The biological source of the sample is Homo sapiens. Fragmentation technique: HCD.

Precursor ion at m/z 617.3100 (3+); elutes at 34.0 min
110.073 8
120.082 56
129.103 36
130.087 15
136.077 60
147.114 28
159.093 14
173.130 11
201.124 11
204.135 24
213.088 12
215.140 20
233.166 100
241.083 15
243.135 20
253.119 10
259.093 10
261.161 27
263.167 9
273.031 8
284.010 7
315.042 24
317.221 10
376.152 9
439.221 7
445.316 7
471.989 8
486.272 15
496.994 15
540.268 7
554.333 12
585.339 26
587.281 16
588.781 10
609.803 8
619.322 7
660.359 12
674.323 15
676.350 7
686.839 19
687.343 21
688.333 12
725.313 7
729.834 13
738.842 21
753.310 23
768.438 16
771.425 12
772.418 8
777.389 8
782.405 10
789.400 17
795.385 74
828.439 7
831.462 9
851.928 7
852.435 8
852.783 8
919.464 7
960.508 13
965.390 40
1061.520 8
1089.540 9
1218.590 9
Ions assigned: 120.08 is immonium F, 129.10 is y1-H2O, 130.09 is y1-NH3, 147.11 is y1, 204.14 is y2, 215.14 is internal-LE-CO, 233.17 is a2, 241.08 is internal-EE-H2O, 243.14 is internal-LE, 259.09 is internal-EE, 261.16 is b2, 317.22 is y3, 445.32 is y4, 609.80 is y10^2, 674.32 is y11^2, 729.83 is y12-H2O^2, 738.84 is y12^2, 795.39 is y13^2, 831.46 is y7, 851.93 is y14^2, 852.44 is y14^2 isotope, 960.51 is y8, 1089.54 is y9, 1218.59 is y10
Putative peptide: FILEEEEEEEQKIGK (near certain)
Modifications: none | Chemical formula: C81H128N18O31 | Theoretical neutral mass: 1848.8993 Da | Precursor mass error: +4.8 ppm | Intensity explained: 50% | Protein match: DNA repair protein complementing XP-A cells (XPA, P23025) | Location: 75-89 | Protein's organism: Homo sapiens